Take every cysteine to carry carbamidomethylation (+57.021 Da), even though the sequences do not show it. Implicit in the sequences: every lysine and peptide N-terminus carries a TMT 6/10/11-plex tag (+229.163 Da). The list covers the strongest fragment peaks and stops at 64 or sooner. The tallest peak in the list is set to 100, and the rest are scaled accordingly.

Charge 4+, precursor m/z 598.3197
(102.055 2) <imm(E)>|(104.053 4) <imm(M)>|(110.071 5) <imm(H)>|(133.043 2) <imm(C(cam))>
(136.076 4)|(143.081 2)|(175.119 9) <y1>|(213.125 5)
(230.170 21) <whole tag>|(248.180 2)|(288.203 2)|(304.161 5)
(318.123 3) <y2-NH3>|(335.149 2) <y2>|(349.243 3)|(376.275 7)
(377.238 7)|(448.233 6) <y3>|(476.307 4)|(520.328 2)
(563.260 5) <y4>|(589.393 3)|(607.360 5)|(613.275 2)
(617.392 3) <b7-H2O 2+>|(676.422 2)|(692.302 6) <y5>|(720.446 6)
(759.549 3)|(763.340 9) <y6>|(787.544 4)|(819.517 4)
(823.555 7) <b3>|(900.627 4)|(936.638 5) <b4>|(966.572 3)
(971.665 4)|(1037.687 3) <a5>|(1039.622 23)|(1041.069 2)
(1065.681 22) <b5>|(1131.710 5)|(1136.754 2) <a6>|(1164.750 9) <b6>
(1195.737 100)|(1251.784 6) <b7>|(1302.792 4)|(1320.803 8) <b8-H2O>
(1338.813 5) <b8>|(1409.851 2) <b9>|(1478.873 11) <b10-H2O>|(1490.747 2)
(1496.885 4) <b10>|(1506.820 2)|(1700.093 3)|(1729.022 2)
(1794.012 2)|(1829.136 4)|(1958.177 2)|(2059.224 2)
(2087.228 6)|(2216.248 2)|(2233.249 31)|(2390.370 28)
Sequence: VKHLEVSSASMAEDLCR
Match probability: 99%
Formula: C95[13C]8H174N26[15N]2O32S2; Error: -0.1 ppm; Matched intensity: 35%; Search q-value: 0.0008; Source protein: GRIP1-associated protein 1 (GRIPAP1, Q4V328); Observed mass: 2389.250 Da; Residues whose order the peaks leave open: V1-H3

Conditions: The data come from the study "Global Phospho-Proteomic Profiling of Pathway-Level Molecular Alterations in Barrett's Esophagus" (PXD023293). Source organism: Homo sapiens. Conditions of this sample: material: esophageal biopsy; multiplexed: Barrett's esophagus, paired adjacent normal and non-Barrett's control biopsies. Digestion protease: trypsin. Run on Q Exactive HF-X. Fragment peaks have been charge-reduced to 1+ wherever their charge could be determined.